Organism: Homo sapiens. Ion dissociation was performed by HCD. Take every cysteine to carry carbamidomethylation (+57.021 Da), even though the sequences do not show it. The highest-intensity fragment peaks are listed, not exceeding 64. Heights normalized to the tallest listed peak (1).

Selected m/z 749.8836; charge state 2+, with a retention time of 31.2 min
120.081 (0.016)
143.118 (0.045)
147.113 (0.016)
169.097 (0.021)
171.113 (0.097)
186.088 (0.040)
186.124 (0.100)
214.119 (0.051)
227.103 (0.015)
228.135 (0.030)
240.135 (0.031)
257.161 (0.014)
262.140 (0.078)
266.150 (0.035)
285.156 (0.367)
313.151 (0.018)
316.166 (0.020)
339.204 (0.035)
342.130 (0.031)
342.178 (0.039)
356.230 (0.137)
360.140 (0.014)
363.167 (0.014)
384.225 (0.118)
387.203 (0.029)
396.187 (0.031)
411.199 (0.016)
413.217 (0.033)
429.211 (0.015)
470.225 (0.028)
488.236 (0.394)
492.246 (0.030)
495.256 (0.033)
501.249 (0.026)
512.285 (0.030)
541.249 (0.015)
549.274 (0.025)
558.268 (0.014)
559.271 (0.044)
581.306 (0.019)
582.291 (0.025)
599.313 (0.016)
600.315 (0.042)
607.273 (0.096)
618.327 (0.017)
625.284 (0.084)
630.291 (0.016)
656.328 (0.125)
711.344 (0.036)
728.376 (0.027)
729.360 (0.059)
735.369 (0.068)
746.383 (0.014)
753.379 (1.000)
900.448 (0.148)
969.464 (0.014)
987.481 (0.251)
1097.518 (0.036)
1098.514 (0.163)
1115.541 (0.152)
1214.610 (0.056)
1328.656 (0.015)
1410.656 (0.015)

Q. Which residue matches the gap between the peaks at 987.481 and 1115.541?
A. The interval measures 128.060 and matches glutamine (Q), residue mass 128.059.

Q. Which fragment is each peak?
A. 753.379 = y7, 488.236 = y4, 285.156 = b3, 987.481 = y9, 1098.514 = y10-NH3, 1115.541 = y10, 900.448 = y8, 356.230 = a4, 656.328 = y6, 384.225 = b4, 186.124 = internal NV-CO, 171.113 = b2, 607.273 = internal PPAPED, 262.140 = y2, 735.369 = y7-H2O, 729.360 = b7-NH3, 1214.610 = y11, 214.119 = internal NV, 143.118 = a2, 559.271 = y5, 186.088 = internal AN, 342.178 = internal NVQ, 266.150 = internal PPA, 413.217 = internal ANVQ, 495.256 = b5-NH3, 342.130 = internal PED, 512.285 = b5, 228.135 = internal VQ, 492.246 = internal PPAPE, 470.225 = y4-H2O, 728.376 = b7-H2O, 582.291 = b6-NH3, 549.274 = y10-H2O++, 169.097 = internal PA, 581.306 = b6-H2O, 120.081 = imm. F, 599.313 = b6, 147.113 = y1, 429.211 = internal NVQS, 1328.656 = y12, 227.103 = internal PE, 558.268 = y10++, 969.464 = y9-H2O, 257.161 = a3, 746.383 = b7, 363.167 = internal QSF

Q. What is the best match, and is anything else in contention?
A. VANVQSFPPAPEDK [firm, 99%]

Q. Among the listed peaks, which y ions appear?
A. y1, y2, y4, y5, y6, y7, y8, y9, y10, y11 and y12.

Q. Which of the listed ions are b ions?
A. b2, b3, b4, b5, b6 and b7.

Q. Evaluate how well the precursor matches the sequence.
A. The deviation from the calculated m/z of 749.8805 is +4.2 ppm.

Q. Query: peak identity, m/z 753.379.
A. At m/z 753.379: y7, corresponding to the last 7 residues (PPAPEDK), charge 1+.